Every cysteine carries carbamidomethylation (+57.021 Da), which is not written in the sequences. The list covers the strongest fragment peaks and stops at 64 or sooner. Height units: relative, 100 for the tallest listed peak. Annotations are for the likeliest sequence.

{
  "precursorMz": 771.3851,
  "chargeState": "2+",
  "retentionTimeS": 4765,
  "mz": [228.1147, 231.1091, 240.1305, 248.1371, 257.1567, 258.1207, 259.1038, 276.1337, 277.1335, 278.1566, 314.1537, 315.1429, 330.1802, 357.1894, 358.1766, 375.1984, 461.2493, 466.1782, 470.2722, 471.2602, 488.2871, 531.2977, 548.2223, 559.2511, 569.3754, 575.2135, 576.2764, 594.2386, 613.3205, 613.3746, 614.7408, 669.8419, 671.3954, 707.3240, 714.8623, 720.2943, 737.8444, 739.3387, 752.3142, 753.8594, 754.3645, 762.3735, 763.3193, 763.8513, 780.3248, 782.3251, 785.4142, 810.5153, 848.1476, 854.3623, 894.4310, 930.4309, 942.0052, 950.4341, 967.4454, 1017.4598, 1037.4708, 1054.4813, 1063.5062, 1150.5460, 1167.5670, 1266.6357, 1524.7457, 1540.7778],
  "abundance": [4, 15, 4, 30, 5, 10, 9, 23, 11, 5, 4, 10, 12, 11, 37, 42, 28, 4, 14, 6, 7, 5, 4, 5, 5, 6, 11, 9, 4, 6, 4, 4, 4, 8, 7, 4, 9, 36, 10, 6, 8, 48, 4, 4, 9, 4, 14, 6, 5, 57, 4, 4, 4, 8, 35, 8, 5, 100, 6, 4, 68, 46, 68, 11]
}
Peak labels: y3+ = 461.25 | y4+ = 576.28 | y5+ = 739.34 | y6+ = 854.36 | y7+ = 967.45 | y8+ = 1054.48 | y9+ = 1167.57 | y10+ = 1266.64 | b2+ = 276.13 | b3+ = 375.20 | b4+ = 488.29 | y4-NH3+ = 559.25 | y9-NH3+ = 1150.55 | b2-H2O+ = 258.12 | b2-NH3+ = 259.10 | b3-H2O+ = 357.19 | b3-NH3+ = 358.18 | b4-H2O+ = 470.27 | b4-NH3+ = 471.26 | b7-H2O+ = 785.41 | b9-H2O+ = 1063.51 | a2+ = 248.14 | parent-H2O++ = 762.37 | WQ internal = 315.14
Peptide candidates:
1. QFVLSLDYDWQK (0.99)
Modifications: none
Calculated mass: 1540.7562 Da
Error: -0.4 ppm
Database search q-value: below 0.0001
Order not shown by the fragments: Q1-F2, W10-K12

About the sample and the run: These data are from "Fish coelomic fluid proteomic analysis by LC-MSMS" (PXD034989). Proteins were cut into peptides with trypsin. The mass spectrometer was timsTOF Pro.